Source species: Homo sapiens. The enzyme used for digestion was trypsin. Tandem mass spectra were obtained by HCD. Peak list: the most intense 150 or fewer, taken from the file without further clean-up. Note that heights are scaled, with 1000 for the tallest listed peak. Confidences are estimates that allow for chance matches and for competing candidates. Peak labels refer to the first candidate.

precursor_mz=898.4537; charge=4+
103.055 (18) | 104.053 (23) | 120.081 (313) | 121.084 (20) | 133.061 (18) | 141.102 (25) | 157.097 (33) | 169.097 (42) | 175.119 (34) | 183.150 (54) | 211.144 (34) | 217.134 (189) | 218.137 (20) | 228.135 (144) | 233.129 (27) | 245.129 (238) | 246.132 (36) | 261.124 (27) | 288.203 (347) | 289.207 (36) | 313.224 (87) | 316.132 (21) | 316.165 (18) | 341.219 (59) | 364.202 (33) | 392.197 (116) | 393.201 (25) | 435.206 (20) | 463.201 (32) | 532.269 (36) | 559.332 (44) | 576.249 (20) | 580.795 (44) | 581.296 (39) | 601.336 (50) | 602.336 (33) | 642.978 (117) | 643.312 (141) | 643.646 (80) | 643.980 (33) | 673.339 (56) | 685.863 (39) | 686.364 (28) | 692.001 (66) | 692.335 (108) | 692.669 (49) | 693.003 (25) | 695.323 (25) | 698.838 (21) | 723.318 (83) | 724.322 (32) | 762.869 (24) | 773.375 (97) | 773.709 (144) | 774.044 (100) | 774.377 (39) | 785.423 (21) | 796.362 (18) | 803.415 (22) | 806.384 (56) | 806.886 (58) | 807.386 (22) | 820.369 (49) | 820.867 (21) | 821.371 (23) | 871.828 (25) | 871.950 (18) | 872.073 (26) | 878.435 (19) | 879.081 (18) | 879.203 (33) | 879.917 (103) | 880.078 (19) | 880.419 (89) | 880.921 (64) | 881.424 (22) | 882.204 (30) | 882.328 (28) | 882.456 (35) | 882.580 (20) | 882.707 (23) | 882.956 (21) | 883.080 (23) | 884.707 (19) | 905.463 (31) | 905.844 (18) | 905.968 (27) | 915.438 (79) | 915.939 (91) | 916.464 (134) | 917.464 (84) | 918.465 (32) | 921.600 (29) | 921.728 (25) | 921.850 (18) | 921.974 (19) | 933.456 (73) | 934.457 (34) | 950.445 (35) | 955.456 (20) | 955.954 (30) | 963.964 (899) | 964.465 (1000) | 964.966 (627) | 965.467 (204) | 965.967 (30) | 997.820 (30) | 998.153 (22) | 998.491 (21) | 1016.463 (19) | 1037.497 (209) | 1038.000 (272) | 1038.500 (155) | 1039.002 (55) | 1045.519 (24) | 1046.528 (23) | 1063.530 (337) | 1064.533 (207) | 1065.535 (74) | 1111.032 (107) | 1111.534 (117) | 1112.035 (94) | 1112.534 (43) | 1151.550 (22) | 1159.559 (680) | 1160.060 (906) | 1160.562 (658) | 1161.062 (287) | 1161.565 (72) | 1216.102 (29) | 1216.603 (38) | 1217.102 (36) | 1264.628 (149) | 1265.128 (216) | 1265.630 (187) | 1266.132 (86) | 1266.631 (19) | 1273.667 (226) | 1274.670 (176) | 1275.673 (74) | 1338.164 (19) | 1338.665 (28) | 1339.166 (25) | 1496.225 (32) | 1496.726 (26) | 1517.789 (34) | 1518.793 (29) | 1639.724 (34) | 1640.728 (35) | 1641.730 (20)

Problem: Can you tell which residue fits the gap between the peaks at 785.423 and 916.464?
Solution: The match is methionine (M): gap 131.041, residue mass 131.040.

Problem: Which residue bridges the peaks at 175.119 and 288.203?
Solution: Gap of 113.084 observed, consistent with residue mass 113.084 for leucine or isoleucine (L/I).

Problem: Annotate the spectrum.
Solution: 104.05 [imm. M]; 120.08 [imm. F]; 121.08 [imm. F iso1]; 141.10 [internal-PA-CO]; 157.10 [b2]; 169.10 [internal-PA]; 175.12 [y1]; 183.15 [internal-LP-CO]; 211.14 [internal-LP]; 217.13 [internal-FP-CO]; 218.14 [internal-FP-CO iso1]; 228.14 [b3]; 233.13 [internal-PY-CO]; 245.13 [internal-FP]; 246.13 [internal-FP iso1]; 261.12 [internal-PY]; 288.20 [y2]; 289.21 [y2 iso1]; 313.22 [a4]; 316.13 [internal-PSM]; 316.17 [internal-FPA]; 341.22 [b4]; 392.20 [internal-PFF]; 393.20 [internal-PFF iso1]; 463.20 [internal-PSMF]; 559.33 [y4]; 576.25 [internal-PYPSM]; 580.80 [y9-H2O 2+]; 581.30 [y9-H2O 2+ iso1]; 601.34 [b6]; 602.34 [internal-PLPFF]; 642.98 [y16 3+]; 643.31 [y16 3+ iso1]; 643.65 [y16 3+ iso2]; 643.98 [y16 3+ iso3]; 673.34 [internal-PSMFPL]; 692.00 [y17 3+]; 692.34 [y17 3+ iso1]; 692.67 [y17 3+ iso2]; 693.00 [y17 3+ iso3]; 698.84 [y11 2+]; 723.32 [internal-PYPSMF]; 724.32 [internal-PYPSMF iso1]; 762.87 [y12 2+]; 773.38 [y19 3+]; 773.71 [y19 3+ iso1]; 774.04 [y19 3+ iso2]; 774.38 [y19 3+ iso3]; 785.42 [b8]; 806.38 [y13 2+]; 806.89 [y13 2+ iso1]; 807.39 [y13 2+ iso2]; 879.92 [y14 2+]; 880.42 [y14 2+ iso1]; 880.92 [y14 2+ iso2]; 881.42 [y14 2+ iso3]; 915.44 [y15 2+]; 915.94 [y15 2+ iso1]; 916.46 [b9]; 917.46 [b9 iso1]; 918.47 [b9 iso2]; 955.46 [y16-NH3 2+]; 955.95 [y16-NH3 2+ iso1]; 963.96 [y16 2+]; 964.47 [y16 2+ iso1]; 964.97 [y16 2+ iso2]; 965.47 [y16 2+ iso3]; 1037.50 [y17 2+]; 1038.00 [y17 2+ iso1]; 1038.50 [y17 2+ iso2]; 1039.00 [y17 2+ iso3]; 1045.52 [b10-H2O]; 1046.53 [b10-H2O iso1]; 1063.53 [b10]; 1064.53 [b10 iso1]; 1065.54 [b10 iso2]; 1111.03 [y18 2+]; 1111.53 [y18 2+ iso1]; 1112.04 [y18 2+ iso2]; 1112.53 [y18 2+ iso3]; 1159.56 [y19 2+]; 1160.06 [y19 2+ iso1]; 1160.56 [y19 2+ iso2]; 1161.06 [y19 2+ iso3]; 1216.10 [y20 2+]; 1216.60 [y20 2+ iso1]; 1217.10 [y20 2+ iso2]; 1264.63 [y21 2+]; 1265.13 [y21 2+ iso1]; 1265.63 [y21 2+ iso2]; 1266.13 [y21 2+ iso3]; 1273.67 [b12]; 1274.67 [b12 iso1]; 1275.67 [b12 iso2]; 1338.16 [y22 2+]; 1338.67 [y22 2+ iso1]; 1339.17 [y22 2+ iso2]; 1517.79 [b14]; 1518.79 [b14 iso1]

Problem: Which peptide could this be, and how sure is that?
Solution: VGALPYPSMFPLPFFPAFSQSMYPFPDRDLR
ID confidence: 99%

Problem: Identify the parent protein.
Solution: Histone-lysine N-methyltransferase MECOM (MECOM, Q03112), residues 686 to 716.

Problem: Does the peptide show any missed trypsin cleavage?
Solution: 1 missed, following R28.

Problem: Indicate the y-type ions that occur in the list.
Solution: y1, y2, y4, y11, y12, y13, y14, y15, y16, y17, y18, y19, y20, y21 and y22.

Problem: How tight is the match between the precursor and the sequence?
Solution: The calculated m/z comes out at 898.4464, for an error of +8.1 ppm.